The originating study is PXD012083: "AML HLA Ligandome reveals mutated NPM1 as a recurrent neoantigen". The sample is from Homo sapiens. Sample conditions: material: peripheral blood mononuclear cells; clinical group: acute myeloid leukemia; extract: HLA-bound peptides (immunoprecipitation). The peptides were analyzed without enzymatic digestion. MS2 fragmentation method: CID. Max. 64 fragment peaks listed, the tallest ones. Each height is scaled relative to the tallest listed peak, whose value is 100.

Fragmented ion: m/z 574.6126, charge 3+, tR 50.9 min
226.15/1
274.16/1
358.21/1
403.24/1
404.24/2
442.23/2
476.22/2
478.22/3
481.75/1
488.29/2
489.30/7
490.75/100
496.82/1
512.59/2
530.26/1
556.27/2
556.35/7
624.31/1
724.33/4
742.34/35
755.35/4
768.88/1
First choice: ADGGKTPDPKMNARTY, strong, 90%
Modifications: none
Chemical formula: C72H116N22O25S
Theoretical neutral mass: 1720.8203 Da
Error: -2.5 ppm
Intensity explained: 82%
Bonds covered: 6 of 15
Protein's organism: Homo sapiens
Order not shown by the fragments: A1-D2, G3-T6, P7-D8, N12-Y16
Peak annotations: 442.23: y7^2 | 481.75: y8-H2O^2 | 490.75: y8^2 | 512.59: y14^3 | 530.26: b6 | 624.31: y5 | 724.33: b8-H2O | 742.34: b8 | 755.35: y6